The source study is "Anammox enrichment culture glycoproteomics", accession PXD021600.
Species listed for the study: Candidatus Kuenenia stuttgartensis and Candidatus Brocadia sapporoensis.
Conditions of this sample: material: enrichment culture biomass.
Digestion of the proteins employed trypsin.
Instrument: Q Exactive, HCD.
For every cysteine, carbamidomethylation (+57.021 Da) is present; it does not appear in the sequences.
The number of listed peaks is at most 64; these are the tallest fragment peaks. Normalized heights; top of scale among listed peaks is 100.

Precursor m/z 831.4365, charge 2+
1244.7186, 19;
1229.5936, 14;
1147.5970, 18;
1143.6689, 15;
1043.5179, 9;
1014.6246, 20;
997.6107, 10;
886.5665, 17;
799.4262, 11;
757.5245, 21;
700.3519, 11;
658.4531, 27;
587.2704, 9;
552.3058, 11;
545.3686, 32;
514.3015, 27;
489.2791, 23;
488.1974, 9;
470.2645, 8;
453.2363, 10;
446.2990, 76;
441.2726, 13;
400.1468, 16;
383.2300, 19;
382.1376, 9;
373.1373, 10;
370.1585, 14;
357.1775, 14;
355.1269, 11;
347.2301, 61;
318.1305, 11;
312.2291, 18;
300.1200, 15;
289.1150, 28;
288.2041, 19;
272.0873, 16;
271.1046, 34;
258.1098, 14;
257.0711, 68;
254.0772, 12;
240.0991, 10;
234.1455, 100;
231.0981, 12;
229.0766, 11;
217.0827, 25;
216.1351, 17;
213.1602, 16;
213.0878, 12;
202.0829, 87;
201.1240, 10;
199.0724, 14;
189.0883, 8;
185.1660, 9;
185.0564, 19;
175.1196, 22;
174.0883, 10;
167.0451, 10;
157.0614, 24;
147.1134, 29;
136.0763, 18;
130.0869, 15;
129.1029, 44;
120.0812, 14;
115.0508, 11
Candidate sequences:
#1 SNSETEQEVLVVISK	99%
Modifications: none | Mass error: +3.9 ppm | Bond coverage: 13 of 14 | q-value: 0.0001 | Order taken from the database: S1-N2
Peak annotations: 234.1455 [y2] | 202.0829 [b2] | 446.2990 [y4] | 347.2301 [y3] | 129.1029 [y1-H2O] | 271.1046 [b3-H2O] | 545.3686 [y5] | 147.1134 [y1] | 289.1150 [b3] | 658.4531 [y6] | 217.0827 [SE internal] | 757.5245 [y7] | 1014.6246 [y9] | 185.0564 [b2-NH3] | 1244.7186 [y11] | 312.2291 [VLV internal] | 886.5665 [y8] | 216.1351 [y2-H2O] | 272.0873 [b3-NH3] | 400.1468 [b4-H2O] | 213.1602 [VL internal] | 1143.6689 [y10] | 300.1200 [SET-H2O internal] | 130.0869 [y1-NH3] | 357.1775 [QEV internal] | 258.1098 [EQ internal] | 199.0724 [SE-H2O internal] | 441.2726 [EVLV internal] | 231.0981 [ET internal] | 213.0878 [ET-H2O internal] | 318.1305 [SET internal] | 201.1240 [IS internal] | 240.0991 [EQ-H2O internal] | 174.0883 [a2] | 488.1974 [ETEQ internal] | 185.1660 [VL-CO internal] | 470.2645 [QEVL internal] | 189.0883 [SE-CO internal]